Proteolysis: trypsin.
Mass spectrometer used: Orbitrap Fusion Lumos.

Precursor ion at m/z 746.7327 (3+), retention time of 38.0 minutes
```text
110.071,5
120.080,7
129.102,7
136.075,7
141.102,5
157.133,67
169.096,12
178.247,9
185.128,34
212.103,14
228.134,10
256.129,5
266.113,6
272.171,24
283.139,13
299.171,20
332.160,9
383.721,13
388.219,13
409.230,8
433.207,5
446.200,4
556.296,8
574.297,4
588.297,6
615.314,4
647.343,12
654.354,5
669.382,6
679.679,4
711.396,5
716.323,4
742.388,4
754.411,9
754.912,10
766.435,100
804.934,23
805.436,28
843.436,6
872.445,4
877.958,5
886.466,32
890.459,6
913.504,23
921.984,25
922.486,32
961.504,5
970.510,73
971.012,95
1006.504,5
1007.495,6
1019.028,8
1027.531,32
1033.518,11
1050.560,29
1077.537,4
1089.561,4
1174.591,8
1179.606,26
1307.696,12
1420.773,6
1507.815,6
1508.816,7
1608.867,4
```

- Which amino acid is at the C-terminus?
  It is arginine (R).

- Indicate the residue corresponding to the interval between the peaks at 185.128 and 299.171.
  The distance between the peaks is 114.043, which fits the residue mass of asparagine (N), 114.043.

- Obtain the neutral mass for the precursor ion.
  2237.176 Da [(m/z − 1.00728) × 3].

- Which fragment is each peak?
  766.44 y6; 971.01 y16²⁺ isotope; 970.51 y16²⁺; 157.13 a2; 185.13 b2; 922.49 y15²⁺ isotope; 886.47 y14²⁺; 1027.53 y17²⁺; 1050.56 y8; 805.44 y13²⁺ isotope; 1179.61 y9; 921.98 y15²⁺; 272.17 y2; 804.93 y13²⁺; 913.50 y7; 299.17 b3; 212.10 internal NP; 283.14 internal NPA; 383.72 y6²⁺; 1307.70 y10; 647.34 y16³⁺; 169.10 internal PA; 228.13 internal IN; 754.91 y12²⁺ isotope; 754.41 y12²⁺; 332.16 internal PAY; 409.23 y3; 1019.03 y17-NH3²⁺; 556.30 y4; 136.08 imm Y; 120.08 imm F; 1508.82 y12 isotope; 669.38 y5; 1507.82 y12; 1420.77 y11; 654.35 y10²⁺; 961.50 y16-H2O²⁺; 433.21 internal PAYT; 877.96 y14-NH3²⁺; 141.10 internal PA-CO; 110.07 imm H; 1608.87 y13; 446.20 internal NPAY

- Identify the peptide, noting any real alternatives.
  AINPAYTSLKEHFPLFHPR 99%